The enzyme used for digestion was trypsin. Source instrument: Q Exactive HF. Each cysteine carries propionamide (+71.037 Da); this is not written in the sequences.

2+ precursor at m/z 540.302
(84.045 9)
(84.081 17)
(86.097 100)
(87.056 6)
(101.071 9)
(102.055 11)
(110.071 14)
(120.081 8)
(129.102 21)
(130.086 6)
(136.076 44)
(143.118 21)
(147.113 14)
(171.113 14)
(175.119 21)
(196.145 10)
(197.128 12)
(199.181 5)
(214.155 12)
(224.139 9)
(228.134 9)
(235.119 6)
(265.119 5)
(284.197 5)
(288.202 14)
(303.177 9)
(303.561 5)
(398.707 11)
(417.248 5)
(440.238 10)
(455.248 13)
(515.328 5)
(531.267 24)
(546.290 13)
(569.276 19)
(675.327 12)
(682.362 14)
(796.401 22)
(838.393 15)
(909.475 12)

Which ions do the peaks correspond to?
y1 175.12; y2 303.18; y3 440.24; y4 569.28; y5 682.36; y6 796.40; y6++ 398.71; y7++ 455.25; b2 171.11; b3 284.20; a2 143.12; internal-LN 228.13; imm(E-H2O) 84.05; imm(L/I) 86.10; imm(N) 87.06; imm(Q) 101.07; imm(E) 102.06; imm(H) 110.07

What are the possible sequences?
GLLNLEHQR (99%)
Further peaks fit a co-eluting peptide: QLYEEEIR, charge 2, m/z 540.27; its peaks: y2 288.20; y3 417.25; y4 546.29; y5 675.33; y6 838.39